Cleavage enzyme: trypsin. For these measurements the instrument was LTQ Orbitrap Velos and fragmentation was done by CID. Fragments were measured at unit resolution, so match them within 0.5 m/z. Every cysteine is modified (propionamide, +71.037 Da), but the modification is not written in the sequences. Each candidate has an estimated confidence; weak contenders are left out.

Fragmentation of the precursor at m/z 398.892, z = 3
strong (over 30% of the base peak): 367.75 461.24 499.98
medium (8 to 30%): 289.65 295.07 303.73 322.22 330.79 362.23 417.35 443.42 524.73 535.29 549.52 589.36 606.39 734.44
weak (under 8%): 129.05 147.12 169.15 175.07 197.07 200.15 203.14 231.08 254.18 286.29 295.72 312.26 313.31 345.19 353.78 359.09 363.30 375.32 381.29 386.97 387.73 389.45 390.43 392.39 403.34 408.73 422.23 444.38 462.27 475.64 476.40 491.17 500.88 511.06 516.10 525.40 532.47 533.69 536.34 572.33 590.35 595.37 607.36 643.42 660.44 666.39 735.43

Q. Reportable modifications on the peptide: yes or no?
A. The answer is no.

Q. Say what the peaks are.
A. 147.12 (y1) | 303.73 (b6++) | 330.79 (y6++) | 362.23 (y3) | 363.30 (y3 M+1) | 367.75 (b7++) | 417.35 (b8++) | 422.23 (b4) | 461.24 (y4) | 462.27 (y4 M+1) | 524.73 (b10++) | 535.29 (b5) | 536.34 (b5 M+1) | 589.36 (y5) | 590.35 (y5 M+1) | 606.39 (b6) | 607.36 (b6 M+1) | 660.44 (y6) | 734.44 (b7) | 735.43 (b7 M+1)

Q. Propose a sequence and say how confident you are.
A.
1. NHIGIAQVSQK, 99%

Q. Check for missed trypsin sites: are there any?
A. No site was missed.

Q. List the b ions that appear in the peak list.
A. b4, b5, b6, b7, b8 and b10.

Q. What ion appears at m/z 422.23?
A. m/z 422.23 is b4: the first 4 residues (NHIG), charge 1+.

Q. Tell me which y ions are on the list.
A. y1, y3, y4, y5 and y6.